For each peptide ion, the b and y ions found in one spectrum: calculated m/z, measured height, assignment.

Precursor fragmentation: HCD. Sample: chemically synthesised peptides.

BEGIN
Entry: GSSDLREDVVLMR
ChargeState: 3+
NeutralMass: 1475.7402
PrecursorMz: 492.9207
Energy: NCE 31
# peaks
145.061; 17 = b2
175.119; 36 = y1
210.125; 3 = y3++
306.159; 17 = y2
419.243; 63 = y3
431.229; 2 = y7++
509.279; 15 = y8++
518.312; 41 = y4
529.759; 8 = b10++
565.821; 88 = y9++
617.380; 4 = y5
623.335; 39 = y10++
666.851; 100 = y11++
860.374; 16 = b8
959.443; 10 = b9
1017.551; 3 = y8
END

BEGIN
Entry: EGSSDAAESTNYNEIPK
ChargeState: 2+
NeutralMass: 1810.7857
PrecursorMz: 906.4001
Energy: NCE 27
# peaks
244.166; 100 = y2
357.250; 16 = y3
361.135; 8 = b4
600.335; 13 = y5
618.237; 12 = b7
747.279; 8 = b8
877.441; 12 = y7
978.489; 19 = y8
1065.521; 77 = y9
1194.564; 71 = y10
1265.601; 52 = y11
1336.638; 27 = y12
1451.665; 10 = y13
1455.551; 9 = b14
1538.697; 9 = y14
END

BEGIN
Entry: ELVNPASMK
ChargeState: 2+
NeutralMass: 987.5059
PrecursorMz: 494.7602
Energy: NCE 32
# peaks
147.113; 15 = y1
243.134; 44 = b2
267.141; 6 = y5++
278.153; 10 = y2
342.202; 2 = b3
365.185; 30 = y3
436.222; 11 = y4
533.275; 100 = y5
647.318; 42 = y6
746.387; 21 = y7
END

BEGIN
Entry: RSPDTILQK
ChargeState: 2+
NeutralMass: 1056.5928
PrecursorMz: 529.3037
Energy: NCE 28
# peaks
147.113; 51 = y1
244.140; 5 = b2
275.171; 39 = y2
279.138; 2 = b5++
335.680; 12 = b6++
359.211; 1 = y6++
388.255; 31 = y3
392.222; 16 = b7++
407.737; 2 = y7++
451.253; 1 = y8++
456.220; 37 = b4
501.340; 3 = y4
557.268; 35 = b5
602.387; 20 = y5
670.352; 100 = b6
717.414; 1 = y6
783.436; 98 = b7
814.467; 4 = y7
901.499; 4 = y8
911.495; 50 = b8
END

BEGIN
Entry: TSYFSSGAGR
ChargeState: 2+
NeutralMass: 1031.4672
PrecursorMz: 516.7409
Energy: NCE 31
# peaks
175.119; 17 = y1
189.087; 31 = b2
232.140; 2 = y2
303.178; 2 = y3
352.150; 12 = b3
360.199; 14 = y4
422.701; 7 = y8++
447.231; 29 = y5
534.263; 100 = y6
681.331; 78 = y7
844.395; 40 = y8
931.427; 6 = y9
END

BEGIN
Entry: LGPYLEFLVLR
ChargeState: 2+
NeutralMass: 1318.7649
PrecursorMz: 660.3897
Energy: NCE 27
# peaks
171.113; 2 = b2
175.119; 3 = y1
268.166; 3 = b3
288.203; 5 = y2
387.271; 6 = y3
431.229; 7 = b4
500.355; 6 = y4
526.811; 1 = y8++
544.313; 6 = b5
575.337; 100 = y9++
603.848; 16 = y10++
647.424; 17 = y5
673.356; 3 = b6
776.466; 38 = y6
820.424; 2 = b7
889.551; 32 = y7
933.508; 1 = b8
1032.576; 1 = b9
1052.614; 11 = y8
1145.661; 1 = b10
1149.667; 5 = y9
1206.688; 7 = y10
END

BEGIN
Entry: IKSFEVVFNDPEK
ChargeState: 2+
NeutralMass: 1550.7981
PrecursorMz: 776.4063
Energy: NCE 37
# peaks
147.113; 16 = y1
242.186; 22 = b2
276.155; 10 = y2
329.218; 10 = b3
373.208; 100 = y3
474.245; 1 = y8++
488.235; 17 = y4
602.278; 18 = y5
605.329; 2 = b5
704.398; 4 = b6
719.864; 4 = y12++
749.346; 34 = y6
803.466; 6 = b7
848.415; 27 = y7
947.483; 17 = y8
950.535; 1 = b8
1076.526; 9 = y9
1179.604; 2 = b10
1223.594; 9 = y10
1310.626; 23 = y11
END

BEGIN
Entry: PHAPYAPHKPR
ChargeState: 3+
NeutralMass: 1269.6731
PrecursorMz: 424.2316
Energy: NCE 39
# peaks
175.119; 48 = y1
235.119; 100 = b2
269.166; 16 = y4++
272.172; 42 = y2
306.156; 12 = b3
317.693; 17 = y5++
400.267; 24 = y3
537.326; 24 = y4
566.272; 11 = b5
634.378; 50 = y5
705.415; 22 = y6
868.479; 18 = y7
965.532; 20 = y8
END

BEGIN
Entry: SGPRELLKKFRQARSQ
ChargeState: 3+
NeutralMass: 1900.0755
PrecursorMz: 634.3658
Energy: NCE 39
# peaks
145.061; 18 = b2
147.076; 100 = y1
234.108; 19 = y2
242.114; 7 = b3
390.210; 6 = y3
398.215; 19 = b4
446.741; 8 = y7++
461.247; 25 = y4
505.311; 9 = b9++
510.789; 12 = y8++
527.257; 32 = b5
574.836; 20 = y9++
578.846; 12 = b10++
589.305; 41 = y5
631.378; 32 = y10++
640.341; 44 = b6
656.896; 20 = b11++
687.920; 40 = y11++
752.441; 58 = y12++
753.425; 64 = b7
756.444; 14 = b13++
881.520; 54 = b8
END

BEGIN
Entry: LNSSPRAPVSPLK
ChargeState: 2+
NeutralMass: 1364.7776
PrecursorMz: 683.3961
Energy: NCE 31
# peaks
147.113; 53 = y1
228.134; 18 = b2
260.197; 10 = y2
315.166; 7 = b3
357.250; 73 = y3
444.282; 25 = y4
482.801; 3 = y9++
505.275; 7 = b10++
526.317; 3 = y10++
553.801; 13 = b11++
569.833; 9 = y11++
610.343; 3 = b12++
626.854; 20 = y12++
640.403; 4 = y6
655.352; 8 = b6
711.440; 9 = y7
726.389; 3 = b7
922.510; 31 = b9
964.594; 17 = y9
1009.543; 100 = b10
1138.658; 13 = y11
1219.679; 40 = b12
END

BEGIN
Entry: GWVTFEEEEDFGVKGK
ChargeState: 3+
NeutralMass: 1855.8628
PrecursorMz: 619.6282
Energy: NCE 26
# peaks
147.113; 2 = y1
204.134; 7 = y2
244.108; 77 = b2
332.229; 7 = y3
343.176; 8 = b3
444.224; 4 = b4
488.319; 4 = y5
569.275; 2 = y10++
591.293; 1 = b5
633.796; 11 = y11++
635.388; 8 = y6
707.330; 32 = y12++
750.414; 6 = y7
757.854; 91 = y13++
807.388; 100 = y14++
879.457; 4 = y8
1008.500; 5 = y9
1137.542; 6 = y10
1266.585; 5 = y11
1413.653; 2 = y12
END

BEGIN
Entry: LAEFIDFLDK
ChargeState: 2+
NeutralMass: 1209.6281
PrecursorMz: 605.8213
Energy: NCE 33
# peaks
147.113; 8 = y1
185.128; 100 = b2
262.140; 30 = y2
314.171; 28 = b3
375.224; 26 = y3
375.705; 4 = y6++
449.239; 2 = y7++
461.239; 7 = b4
522.292; 44 = y4
549.279; 1 = y9++
637.319; 67 = y5
689.350; 1 = b6
750.403; 52 = y6
836.419; 2 = b7
897.472; 59 = y7
1026.514; 65 = y8
1097.551; 40 = y9
END

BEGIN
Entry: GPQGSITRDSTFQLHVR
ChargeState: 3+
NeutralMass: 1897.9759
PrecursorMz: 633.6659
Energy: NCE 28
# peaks
155.081; 16 = b2
175.119; 9 = y1
274.187; 3 = y2
283.140; 5 = b3
340.162; 3 = b4
400.232; 2 = y6++
411.246; 6 = y3
494.272; 2 = y8++
524.330; 6 = y4
540.278; 2 = b6
550.770; 1 = b11++
624.304; 3 = b12++
641.325; 2 = b7
652.389; 9 = y5
680.360; 10 = y11++
688.334; 3 = b13++
736.902; 15 = y12++
780.418; 22 = y13++
799.457; 6 = y6
808.929; 100 = y14++
813.405; 3 = b15++
872.958; 50 = y15++
1100.533; 2 = b11
1102.564; 2 = y9
1247.601; 2 = b12
END

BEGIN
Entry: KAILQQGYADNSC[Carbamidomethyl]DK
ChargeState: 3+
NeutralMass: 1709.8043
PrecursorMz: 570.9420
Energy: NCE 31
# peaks
147.113; 5 = y1
200.139; 5 = b2
262.140; 7 = y2
277.687; 13 = b5++
312.126; 1 = y5++
313.223; 17 = b3
341.716; 9 = b6++
370.227; 15 = b7++
405.158; 2 = y7++
422.170; 12 = y3
426.307; 30 = b4
486.690; 1 = y8++
509.202; 21 = y4
554.366; 26 = b5
623.245; 37 = y5
682.425; 9 = b6
738.272; 68 = y6
739.446; 55 = b7
809.309; 100 = y7
902.509; 17 = b8
972.373; 22 = y8
1029.394; 30 = y9
1157.453; 1 = y10
END